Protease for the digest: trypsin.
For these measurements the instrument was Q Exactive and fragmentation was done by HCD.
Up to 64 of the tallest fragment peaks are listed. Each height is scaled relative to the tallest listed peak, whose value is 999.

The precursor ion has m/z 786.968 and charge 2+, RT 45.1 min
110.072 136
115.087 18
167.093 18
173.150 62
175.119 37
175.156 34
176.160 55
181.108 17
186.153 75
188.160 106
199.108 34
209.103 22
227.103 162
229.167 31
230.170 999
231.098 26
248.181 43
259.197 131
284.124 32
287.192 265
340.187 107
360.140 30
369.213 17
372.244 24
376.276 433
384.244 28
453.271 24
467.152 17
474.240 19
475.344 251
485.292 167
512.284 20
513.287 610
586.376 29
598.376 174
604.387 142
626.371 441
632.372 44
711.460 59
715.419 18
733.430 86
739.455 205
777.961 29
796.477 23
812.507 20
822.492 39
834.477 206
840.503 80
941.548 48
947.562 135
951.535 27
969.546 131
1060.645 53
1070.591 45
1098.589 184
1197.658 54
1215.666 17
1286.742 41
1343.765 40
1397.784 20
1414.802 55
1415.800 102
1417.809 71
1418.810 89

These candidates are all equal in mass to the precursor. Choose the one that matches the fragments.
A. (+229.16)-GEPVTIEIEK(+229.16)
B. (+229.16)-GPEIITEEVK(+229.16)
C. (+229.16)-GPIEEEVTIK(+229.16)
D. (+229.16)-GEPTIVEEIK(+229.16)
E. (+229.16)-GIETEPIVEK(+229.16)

B, peptide (+229.16)-GPEIITEEVK(+229.16).

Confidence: 0.99
Fragment ions: 230.170: tag ion; 513.287: b3; 626.371: b4; 376.276: y1; 287.192: b1; 475.344: y2; 834.477: y5; 739.455: b5; 1098.589: b8; 598.376: a4; 485.292: a3; 227.103: internal PE; 604.387: y3; 947.562: y6; 259.197: a1; 969.546: b7; 340.187: internal PEI; 733.430: y4; 840.503: b6; 711.460: a5; 1197.658: b9; 1060.645: y7; 941.548: a7; 1070.591: a8; 1286.742: y9; 822.492: b6-H2O; 199.108: internal PE-CO; 360.140: internal TEE; 777.961: precursor-H2O++; 586.376: y3-H2O; 384.244: b2; 951.535: b7-H2O; 231.098: internal TE; 453.271: internal PEII; 812.507: a6; 715.419: y4-H2O